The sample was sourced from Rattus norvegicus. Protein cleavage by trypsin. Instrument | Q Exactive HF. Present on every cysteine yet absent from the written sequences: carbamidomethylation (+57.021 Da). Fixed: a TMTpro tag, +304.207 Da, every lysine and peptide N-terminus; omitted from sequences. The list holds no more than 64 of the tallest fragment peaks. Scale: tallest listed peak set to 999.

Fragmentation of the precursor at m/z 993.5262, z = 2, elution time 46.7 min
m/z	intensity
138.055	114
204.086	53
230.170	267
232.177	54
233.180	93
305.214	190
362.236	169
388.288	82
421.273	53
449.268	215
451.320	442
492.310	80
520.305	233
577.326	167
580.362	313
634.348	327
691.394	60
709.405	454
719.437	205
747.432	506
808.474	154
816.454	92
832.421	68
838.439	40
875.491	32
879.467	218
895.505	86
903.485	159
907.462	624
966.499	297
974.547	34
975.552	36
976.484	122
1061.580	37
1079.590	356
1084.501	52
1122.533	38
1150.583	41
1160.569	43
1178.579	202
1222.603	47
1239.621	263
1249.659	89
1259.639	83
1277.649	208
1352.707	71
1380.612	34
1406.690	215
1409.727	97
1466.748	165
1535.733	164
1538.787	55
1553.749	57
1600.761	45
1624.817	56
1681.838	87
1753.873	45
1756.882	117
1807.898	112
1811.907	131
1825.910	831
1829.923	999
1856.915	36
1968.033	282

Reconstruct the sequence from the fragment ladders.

In neutral form, the 2+ precursor at m/z 993.5262 has a mass of 1985.038 Da.

y ions read from the C-terminal end; the starting point is water plus a proton (19.018):
y1 451.320: +432.302 = K(+304.21)
y2 580.362: +129.042 = E
y3 709.405: +129.043 = E
y4 808.474: +99.069 = V
y5 895.505: +87.031 = S
y7 1079.590: +184.085 = a gap that could be P + S
y8 1239.621: +160.031 = C(+57.02)
y9 1352.707: +113.086 = L/I
y10 1409.727: +57.020 = G
y11 1466.748: +57.021 = G
y13 1624.817: +158.069 = a gap that could be A + S, or G + T
Interval from the last y ion to the full peptide (MH+): 361.23 = G with the terminal +304.21

b-ion series, N-terminus onward, starting at 1.007 (a proton):
b1 362.236: +361.229 = G with the terminal +304.21
b2 449.268: +87.032 = S
b3 520.305: +71.037 = A
b4 577.326: +57.021 = G
b5 634.348: +57.022 = G
b6 747.432: +113.084 = L/I
b7 907.462: +160.030 = C(+57.02)
b? 1178.579: +271.117 = a gap that could be D + R
b? 1277.649: +99.070 = V
b? 1406.690: +129.041 = E
b? 1535.733: +129.043 = E
Taking water and the last b ion from MH+ leaves 432.30 = K(+304.21)

Reading, N- to C-terminus: GSAGGLC{184.085}SVEEK (unresolved stretches are given as masses). Each L may be isoleucine.

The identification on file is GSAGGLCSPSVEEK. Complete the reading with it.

- SP: calculated 184.085, observed 184.085
Its calculated mass is 1985.038 Da, and the precursor gives 1985.038.

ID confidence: near certain, 99%
Peak assignments: 305.214 tag ion | 362.236 b1 | 421.273 a2 | 449.268 b2 | 451.320 y1 | 492.310 a3 | 520.305 b3 | 577.326 b4 | 580.362 y2 | 634.348 b5 | 691.394 y3-H2O | 709.405 y3 | 719.437 a6 | 747.432 b6 | 808.474 y4 | 879.467 a7 | 895.505 y5 | 907.462 b7 | 974.547 y6-H2O | 975.552 y6-H2O 13C | 976.484 b8-H2O | 1061.580 y7-H2O | 1079.590 y7 | 1150.583 a10 | 1160.569 b10-H2O | 1178.579 b10 | 1222.603 y8-NH3 | 1239.621 y8 | 1249.659 a11 | 1259.639 b11-H2O | 1277.649 b11 | 1352.707 y9 | 1406.690 b12 | 1409.727 y10 | 1466.748 y11 | 1535.733 b13 | 1624.817 y13